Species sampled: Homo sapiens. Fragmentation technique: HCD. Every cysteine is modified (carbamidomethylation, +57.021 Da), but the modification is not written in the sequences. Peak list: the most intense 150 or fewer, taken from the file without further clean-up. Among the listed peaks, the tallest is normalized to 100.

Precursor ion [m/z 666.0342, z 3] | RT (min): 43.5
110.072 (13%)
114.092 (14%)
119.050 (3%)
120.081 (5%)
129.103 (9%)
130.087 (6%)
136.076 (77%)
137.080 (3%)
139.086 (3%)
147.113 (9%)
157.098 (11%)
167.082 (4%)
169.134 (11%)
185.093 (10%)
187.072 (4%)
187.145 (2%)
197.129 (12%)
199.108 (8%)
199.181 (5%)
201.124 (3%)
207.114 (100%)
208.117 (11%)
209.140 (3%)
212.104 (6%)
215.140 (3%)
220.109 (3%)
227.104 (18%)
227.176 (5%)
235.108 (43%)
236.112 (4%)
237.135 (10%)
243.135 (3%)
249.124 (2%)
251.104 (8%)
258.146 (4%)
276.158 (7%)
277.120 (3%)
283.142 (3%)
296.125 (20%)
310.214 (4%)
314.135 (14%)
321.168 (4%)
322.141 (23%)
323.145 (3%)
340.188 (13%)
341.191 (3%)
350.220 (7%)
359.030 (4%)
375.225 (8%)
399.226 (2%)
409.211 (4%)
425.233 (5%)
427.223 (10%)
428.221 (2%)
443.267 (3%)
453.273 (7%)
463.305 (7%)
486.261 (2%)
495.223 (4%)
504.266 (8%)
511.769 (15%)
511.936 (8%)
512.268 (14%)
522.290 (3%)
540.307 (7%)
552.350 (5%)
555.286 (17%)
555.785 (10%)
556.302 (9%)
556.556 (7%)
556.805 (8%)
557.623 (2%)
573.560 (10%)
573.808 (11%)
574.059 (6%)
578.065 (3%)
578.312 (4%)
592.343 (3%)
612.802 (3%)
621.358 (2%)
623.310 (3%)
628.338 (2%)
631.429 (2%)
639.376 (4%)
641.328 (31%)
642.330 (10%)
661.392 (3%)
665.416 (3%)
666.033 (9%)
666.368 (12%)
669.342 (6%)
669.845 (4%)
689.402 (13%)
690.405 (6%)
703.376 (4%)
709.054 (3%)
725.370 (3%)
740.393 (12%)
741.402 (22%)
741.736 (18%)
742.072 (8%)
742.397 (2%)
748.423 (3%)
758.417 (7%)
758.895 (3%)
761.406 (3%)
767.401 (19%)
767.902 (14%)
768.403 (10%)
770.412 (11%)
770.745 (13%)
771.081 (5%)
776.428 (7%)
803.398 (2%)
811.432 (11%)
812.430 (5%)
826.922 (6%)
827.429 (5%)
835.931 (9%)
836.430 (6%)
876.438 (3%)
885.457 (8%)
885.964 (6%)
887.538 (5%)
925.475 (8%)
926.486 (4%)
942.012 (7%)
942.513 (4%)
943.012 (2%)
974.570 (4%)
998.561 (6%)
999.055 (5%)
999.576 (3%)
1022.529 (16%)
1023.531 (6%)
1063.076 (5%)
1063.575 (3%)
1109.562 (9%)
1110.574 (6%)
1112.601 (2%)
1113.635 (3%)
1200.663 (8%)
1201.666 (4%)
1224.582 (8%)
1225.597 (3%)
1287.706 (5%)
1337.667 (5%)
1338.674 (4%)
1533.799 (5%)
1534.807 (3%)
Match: LIVHPVLDSPNAVHEVEK
Match probability: 0.99
Other possibilities: n/a
Mods: none | Calculated mass: 1995.0789 Da | Mass error: +0.9 ppm | Share of listed intensity explained: 37% | From protein: ATP-dependent (S)-NAD(P)H-hydrate dehydratase (NAXD, Q8IW45) | Neutral mass: 1995.081 Da | Residues whose order the peaks leave open: P5-V6
Identified fragments: immonium H 110.07, y1-H2O 129.10, y1-NH3 130.09, y1 147.11, a2 199.18, b2 227.18, y2-H2O 258.15, y2 276.16, internal PNA 283.14, internal PVL 310.21, y5++ 321.17, internal IVH 350.22, y3 375.23, b4 463.31, y4-H2O 486.26, internal HEVE 495.22, y4 504.27, y9++ 511.77, y9++ M+1 512.27, y10++ 555.29, y10++ M+1 555.79, y15+++ 557.62, y11++ 612.80, y5-H2O 623.31, y17+++ 628.34, y5 641.33, y5 M+1 642.33, precursor+++ 666.03, precursor+++ M+1 666.37, y12++ 669.34, y12++ M+1 669.85, y6 740.39, y14-NH3++ 758.90, y14++ 767.40, y14++ M+1 767.90, y14++ M+2 768.40, y7 811.43, y7 M+1 812.43, y15-H2O++ 826.92, y15-H2O++ M+1 827.43, y15++ 835.93, y15++ M+1 836.43, y16++ 885.46, y16++ M+1 885.96, b8 887.54, y8 925.48, y8 M+1 926.49, y17++ 942.01, y17++ M+1 942.51, y17++ M+2 943.01, b9 974.57, y9 1022.53, y9 M+1 1023.53, y10 1109.56, y10 M+1 1110.57, y11 1224.58, y12 1337.67, y12 M+1 1338.67, y14 1533.80, y14 M+1 1534.81